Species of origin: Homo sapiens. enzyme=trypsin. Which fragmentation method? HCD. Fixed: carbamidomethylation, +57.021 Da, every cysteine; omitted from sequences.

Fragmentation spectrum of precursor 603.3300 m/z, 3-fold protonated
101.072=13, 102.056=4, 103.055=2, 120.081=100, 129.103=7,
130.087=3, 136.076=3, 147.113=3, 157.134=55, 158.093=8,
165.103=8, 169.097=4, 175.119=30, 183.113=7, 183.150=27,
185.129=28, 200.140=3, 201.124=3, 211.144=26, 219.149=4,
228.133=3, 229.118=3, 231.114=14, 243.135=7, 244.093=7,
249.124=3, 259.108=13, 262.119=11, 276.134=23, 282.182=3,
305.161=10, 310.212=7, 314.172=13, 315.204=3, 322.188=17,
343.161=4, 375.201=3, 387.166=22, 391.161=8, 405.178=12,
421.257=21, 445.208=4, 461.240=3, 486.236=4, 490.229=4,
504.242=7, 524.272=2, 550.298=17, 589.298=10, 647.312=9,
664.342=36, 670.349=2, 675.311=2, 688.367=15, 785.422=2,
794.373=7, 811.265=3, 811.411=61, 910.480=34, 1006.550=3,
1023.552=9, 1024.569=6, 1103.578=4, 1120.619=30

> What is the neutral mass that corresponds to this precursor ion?
Multiplying (m/z − 1.00728) by 3 gives a neutral mass of 1806.968 Da.

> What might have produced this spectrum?
1. ALEFQVPLVFNEVFR | near certain

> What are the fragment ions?
101.072: imm. Q; 102.056: imm. E; 120.081: imm. F; 157.134: a2+; 158.093: y1-NH3+; 175.119: y1+; 183.150: internal PL-CO; 185.129: b2+; 200.140: internal QV-CO; 201.124: internal EV-CO; 211.144: internal PL; 228.133: internal QV; 229.118: internal EV; 243.135: internal LE; 244.093: internal NE; 262.119: internal FN; 276.134: internal FQ; 305.161: y2-NH3+; 310.212: internal VPL; 314.172: b3+; 322.188: y2+; 343.161: internal NEV; 375.201: internal FQV; 387.166: internal EFQ-H2O; 391.161: internal FNE; 405.178: internal EFQ; 421.257: y3+; 461.240: b4+; 490.229: internal VFNE; 504.242: internal EFQV; 550.298: y4+; 589.298: b5+; 647.312: y5-NH3+; 664.342: y5+; 670.349: b6-H2O+; 688.367: b6+; 785.422: b7+; 811.411: y6+; 910.480: y7+; 1103.578: y9-NH3+; 1120.619: y9+

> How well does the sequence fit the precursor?
The mass error is +0.7 ppm, as the calculated m/z is 603.3296.